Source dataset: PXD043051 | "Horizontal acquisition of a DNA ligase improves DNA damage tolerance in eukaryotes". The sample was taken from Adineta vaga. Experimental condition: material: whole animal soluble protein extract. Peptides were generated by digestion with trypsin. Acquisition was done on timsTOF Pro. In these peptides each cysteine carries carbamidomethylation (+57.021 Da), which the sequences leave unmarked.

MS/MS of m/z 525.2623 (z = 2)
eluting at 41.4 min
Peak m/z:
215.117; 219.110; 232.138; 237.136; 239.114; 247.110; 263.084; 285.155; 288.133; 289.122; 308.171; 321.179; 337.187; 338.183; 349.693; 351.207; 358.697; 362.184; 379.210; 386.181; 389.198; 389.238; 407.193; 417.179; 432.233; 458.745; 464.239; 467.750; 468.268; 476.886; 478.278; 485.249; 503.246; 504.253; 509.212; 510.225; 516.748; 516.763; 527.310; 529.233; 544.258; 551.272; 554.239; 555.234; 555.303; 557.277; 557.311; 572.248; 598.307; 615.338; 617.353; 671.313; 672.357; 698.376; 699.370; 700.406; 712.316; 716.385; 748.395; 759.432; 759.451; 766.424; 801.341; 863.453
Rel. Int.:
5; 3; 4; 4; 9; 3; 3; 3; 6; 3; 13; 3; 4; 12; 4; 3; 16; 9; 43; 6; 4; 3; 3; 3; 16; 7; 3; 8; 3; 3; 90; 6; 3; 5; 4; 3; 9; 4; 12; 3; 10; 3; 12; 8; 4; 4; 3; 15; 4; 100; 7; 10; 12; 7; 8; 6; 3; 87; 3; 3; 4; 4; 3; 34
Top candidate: DAFTHVFGR [very high, 99%]
PTMs: none | Formula: C48H68N14O13 | Monoisotopic mass: 1048.5090 Da | Explained intensity: 76% | Observed mass: 1048.510 Da
Matched peaks:
  215.117 y2-NH3
  232.138 y2
  237.136 internal-HV
  239.114 internal-TH
  308.171 y5 2+
  338.183 internal-THV
  349.693 y6-H2O 2+
  358.697 y6 2+
  362.184 y3-NH3
  379.210 y3
  386.181 internal-FTH
  417.179 b4-H2O
  432.233 y7 2+
  458.745 y8-H2O 2+
  467.750 y8 2+
  478.278 y4
  485.249 internal-FTHV
  516.748 precursor-NH3 2+
  554.239 b5-H2O
  572.248 b5
  598.307 y5-NH3
  615.338 y5
  671.313 b6
  698.376 y6-H2O
  716.385 y6
  863.453 y7